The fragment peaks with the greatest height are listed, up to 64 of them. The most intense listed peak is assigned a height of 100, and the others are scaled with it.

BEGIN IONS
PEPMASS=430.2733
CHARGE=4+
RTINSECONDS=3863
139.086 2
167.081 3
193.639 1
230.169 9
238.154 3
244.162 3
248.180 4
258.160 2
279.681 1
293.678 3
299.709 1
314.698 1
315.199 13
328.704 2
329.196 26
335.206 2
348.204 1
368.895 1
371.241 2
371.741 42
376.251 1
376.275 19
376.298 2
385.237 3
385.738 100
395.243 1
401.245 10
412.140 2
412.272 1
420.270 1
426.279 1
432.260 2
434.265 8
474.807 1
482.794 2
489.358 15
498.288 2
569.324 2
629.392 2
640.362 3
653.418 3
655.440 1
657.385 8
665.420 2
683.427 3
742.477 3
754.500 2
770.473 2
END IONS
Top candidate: [+229.1629]-REAALPPVS[-18.0106]PLK[+229.1629] 0.85; other 0.15
Mods: a TMT 6/10/11-plex tag on the N-terminus, dehydration on S9 and a TMT 6/10/11-plex tag on K12
Molecular formula: C74[13C]8H138N18[15N]2O19
Monoisotopic mass: 1717.0656 Da
Precursor mass error: -0.9 ppm
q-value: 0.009
Protein: Eukaryotic translation initiation factor 4 gamma 1 (EIF4G1, Q04637)
Position in protein: 1223-1234
Organism: Homo sapiens
Precursor neutral mass: 1717.064 Da
Residues the ladder does not order: V8-P10
Peak assignments: 139.086 [internal-S[-18.0106]P-28] | 167.081 [internal-S[-18.0106]P] | 193.639 [b1(2+)] | 230.169 [whole tag] | 258.160 [b2(2+)] | 293.678 [b3(2+)] | 329.196 [b4(2+)] | 376.275 [y1] | 385.738 [b5(2+)] | 426.279 [y6(2+)] | 434.265 [b6(2+)] | 474.807 [y7(2+)] | 482.794 [b7(2+)] | 489.358 [y2] | 498.288 [b2-17] | 569.324 [b3-17] | 629.392 [a4] | 640.362 [b4-17] | 657.385 [b4] | 742.477 [a5] | 754.500 [y5] | 770.473 [b5]

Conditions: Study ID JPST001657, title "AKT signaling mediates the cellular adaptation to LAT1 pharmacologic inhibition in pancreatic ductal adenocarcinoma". The sample was taken from Homo sapiens. Peptides were produced with trypsin as the protease. Spectrometer: Q Exactive.